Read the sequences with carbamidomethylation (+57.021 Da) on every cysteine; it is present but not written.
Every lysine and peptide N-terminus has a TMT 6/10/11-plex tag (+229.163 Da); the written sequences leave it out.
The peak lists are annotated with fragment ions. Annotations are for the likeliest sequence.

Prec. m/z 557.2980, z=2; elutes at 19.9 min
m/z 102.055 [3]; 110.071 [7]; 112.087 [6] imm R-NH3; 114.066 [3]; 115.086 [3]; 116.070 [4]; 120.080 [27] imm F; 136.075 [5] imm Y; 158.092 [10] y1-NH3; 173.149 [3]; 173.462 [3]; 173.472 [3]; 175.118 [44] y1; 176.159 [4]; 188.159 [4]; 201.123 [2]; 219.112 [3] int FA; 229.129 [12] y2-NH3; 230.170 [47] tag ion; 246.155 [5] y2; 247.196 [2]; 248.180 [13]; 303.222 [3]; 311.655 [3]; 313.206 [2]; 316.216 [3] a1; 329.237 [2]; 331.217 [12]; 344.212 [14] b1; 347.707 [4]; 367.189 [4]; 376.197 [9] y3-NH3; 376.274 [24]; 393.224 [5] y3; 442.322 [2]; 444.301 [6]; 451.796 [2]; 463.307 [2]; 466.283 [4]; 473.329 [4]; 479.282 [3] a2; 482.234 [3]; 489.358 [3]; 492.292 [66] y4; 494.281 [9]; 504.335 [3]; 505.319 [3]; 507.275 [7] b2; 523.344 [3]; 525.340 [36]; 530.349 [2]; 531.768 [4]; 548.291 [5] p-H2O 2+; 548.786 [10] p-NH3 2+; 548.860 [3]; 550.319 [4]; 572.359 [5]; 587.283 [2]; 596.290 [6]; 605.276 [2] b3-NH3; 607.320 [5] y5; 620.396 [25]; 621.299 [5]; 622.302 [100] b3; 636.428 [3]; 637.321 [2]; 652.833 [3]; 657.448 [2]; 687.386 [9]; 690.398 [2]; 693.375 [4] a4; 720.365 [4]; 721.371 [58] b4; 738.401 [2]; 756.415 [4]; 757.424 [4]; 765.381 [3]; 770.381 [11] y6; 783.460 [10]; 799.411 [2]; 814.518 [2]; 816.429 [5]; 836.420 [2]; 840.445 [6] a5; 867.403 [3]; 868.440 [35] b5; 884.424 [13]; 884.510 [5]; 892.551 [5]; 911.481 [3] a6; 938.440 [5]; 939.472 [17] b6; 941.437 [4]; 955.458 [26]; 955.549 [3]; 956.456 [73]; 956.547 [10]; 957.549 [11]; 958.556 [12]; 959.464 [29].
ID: NYDVFAR
P(correct): 99%
Also possible: none in contention
Modifications: only the fixed ones
Mass error: -0.3 ppm
Matched intensity: 51%
Backbone bonds with an ion: 6 of 6
From protein: Sugar phosphate phosphatase (CTHT_0068600, G0SH40)
Protein's organism: Chaetomium thermophilum
Neutral mass: 1112.581 Da

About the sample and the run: Sample from Thermochaetoides thermophila. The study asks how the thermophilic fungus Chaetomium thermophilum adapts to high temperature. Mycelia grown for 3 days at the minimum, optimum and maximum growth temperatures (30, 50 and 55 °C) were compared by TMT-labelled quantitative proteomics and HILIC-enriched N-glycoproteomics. Digest: trypsin. The mass spectrometer used was Q Exactive Plus, with HCD as the fragmentation method.